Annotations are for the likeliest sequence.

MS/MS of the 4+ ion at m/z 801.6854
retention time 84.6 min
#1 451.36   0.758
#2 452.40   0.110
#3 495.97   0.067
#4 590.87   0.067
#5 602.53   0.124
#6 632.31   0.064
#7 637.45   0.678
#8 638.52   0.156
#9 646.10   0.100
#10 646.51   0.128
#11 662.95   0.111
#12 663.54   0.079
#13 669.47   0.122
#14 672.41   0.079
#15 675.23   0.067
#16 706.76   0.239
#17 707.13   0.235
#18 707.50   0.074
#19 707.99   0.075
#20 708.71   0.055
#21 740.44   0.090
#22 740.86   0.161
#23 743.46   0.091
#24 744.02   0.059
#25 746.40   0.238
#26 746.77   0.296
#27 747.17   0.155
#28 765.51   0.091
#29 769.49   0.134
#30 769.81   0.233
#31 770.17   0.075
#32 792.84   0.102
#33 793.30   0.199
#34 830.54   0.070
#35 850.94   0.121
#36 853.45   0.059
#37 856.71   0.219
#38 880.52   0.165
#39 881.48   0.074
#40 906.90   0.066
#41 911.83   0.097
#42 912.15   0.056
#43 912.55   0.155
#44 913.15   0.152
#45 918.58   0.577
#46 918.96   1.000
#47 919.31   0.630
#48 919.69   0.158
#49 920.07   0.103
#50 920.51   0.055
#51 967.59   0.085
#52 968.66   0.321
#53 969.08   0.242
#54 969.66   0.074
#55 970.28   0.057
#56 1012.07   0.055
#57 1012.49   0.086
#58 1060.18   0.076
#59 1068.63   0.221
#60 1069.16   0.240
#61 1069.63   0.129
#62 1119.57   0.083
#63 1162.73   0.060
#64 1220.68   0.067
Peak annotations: 451.36 y1 | 637.45 y2 | 765.51 y3 | 880.52 y4 | 967.59 y5 | 1068.63 y6 | 590.87 b5²⁺ | 672.41 b6²⁺ | 743.46 b8²⁺ | 830.54 b10²⁺ | 912.15 b11²⁺ | 968.66 b12²⁺ | 1012.07 b13²⁺ | 1119.57 b15²⁺ | 452.40 y1 M+1 | 638.52 y2 M+1 | 881.48 y4 M+1
Top candidate: [+304.2071]-QSNNK[+304.2071]YAASSYLSLTSDQWK[+304.2071], firm, 99%
Calculated mass: 3202.7080 Da | Precursor mass error: +1.4 ppm | Backbone bonds with an ion: 13 of 19 | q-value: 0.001 | Order not shown by the fragments: Q1-K5

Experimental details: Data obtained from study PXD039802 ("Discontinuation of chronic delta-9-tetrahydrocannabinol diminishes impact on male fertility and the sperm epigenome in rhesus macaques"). Sample: Macaca mulatta. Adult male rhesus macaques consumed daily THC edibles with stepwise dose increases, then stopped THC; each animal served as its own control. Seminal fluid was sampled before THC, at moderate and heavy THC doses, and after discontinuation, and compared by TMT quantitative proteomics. The sample: run type: fraction series; material: seminal fluid; mixed conditions: pre-THC, moderate THC, heavy THC and post-discontinuation samples plus pooled reference. The sample was digested using trypsin. The experiment used Orbitrap Fusion as its mass spectrometer. Fragment m/z values are accurate only to about 0.5.